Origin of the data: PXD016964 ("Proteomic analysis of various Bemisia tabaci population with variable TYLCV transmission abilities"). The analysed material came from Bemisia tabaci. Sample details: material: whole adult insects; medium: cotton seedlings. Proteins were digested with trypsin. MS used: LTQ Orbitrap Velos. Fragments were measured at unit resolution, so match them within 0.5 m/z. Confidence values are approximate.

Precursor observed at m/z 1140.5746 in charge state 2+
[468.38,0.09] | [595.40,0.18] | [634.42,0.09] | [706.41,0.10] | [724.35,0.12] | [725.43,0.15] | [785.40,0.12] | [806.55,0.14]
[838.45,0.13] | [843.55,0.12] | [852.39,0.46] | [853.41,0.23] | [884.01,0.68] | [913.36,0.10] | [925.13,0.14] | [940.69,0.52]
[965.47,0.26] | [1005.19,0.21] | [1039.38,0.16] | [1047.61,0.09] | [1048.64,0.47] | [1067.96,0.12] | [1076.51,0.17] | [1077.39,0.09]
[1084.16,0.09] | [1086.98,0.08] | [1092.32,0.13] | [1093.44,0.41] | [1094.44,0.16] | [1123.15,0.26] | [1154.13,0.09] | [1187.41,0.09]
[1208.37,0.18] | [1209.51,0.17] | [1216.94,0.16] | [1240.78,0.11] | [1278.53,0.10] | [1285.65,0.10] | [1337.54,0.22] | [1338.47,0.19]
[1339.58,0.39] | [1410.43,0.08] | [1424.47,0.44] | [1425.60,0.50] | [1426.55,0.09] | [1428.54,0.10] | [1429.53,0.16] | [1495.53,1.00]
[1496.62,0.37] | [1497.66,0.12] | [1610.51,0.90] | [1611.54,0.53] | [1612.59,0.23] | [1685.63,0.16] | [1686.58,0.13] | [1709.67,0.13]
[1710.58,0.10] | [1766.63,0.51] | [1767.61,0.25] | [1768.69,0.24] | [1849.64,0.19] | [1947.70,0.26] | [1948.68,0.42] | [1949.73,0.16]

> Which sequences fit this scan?
  LASEIGVDASEDQIKEYVWK (confidence 0.99)

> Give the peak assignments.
[(724.35, "y5+"), (785.40, "b8+"), (852.39, "y6+"), (853.41, "y6+ 13C"), (884.01, "y15++"), (925.13, "b10-H2O+ or b17++"), (940.69, "y16++"), (965.47, "y7+"), (1048.64, "y18++"), (1084.16, "y19++"), (1093.44, "y8+"), (1094.44, "y8+ 13C"), (1187.41, "b12+"), (1208.37, "y9+"), (1209.51, "y9+ 13C"), (1337.54, "y10+"), (1338.47, "y10+ 13C"), (1410.43, "b14-H2O+"), (1424.47, "y11+"), (1428.54, "b14+"), (1495.53, "y12+"), (1496.62, "y12+ 13C"), (1610.51, "y13+"), (1611.54, "y13+ 13C"), (1685.63, "b16+"), (1686.58, "b16+ 13C"), (1709.67, "y14+"), (1710.58, "y14+ 13C"), (1766.63, "y15+"), (1767.61, "y15+ 13C"), (1947.70, "b18+")]

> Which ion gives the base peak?
m/z: 1495.53 | Ion: y12+ | Description: the last 12 residues (ASEDQIKEYVWK), charge 1+

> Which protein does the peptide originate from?
Citrate synthase (BEMITA_LOCUS7857, A0A7S5HG23), residues 317 to 336.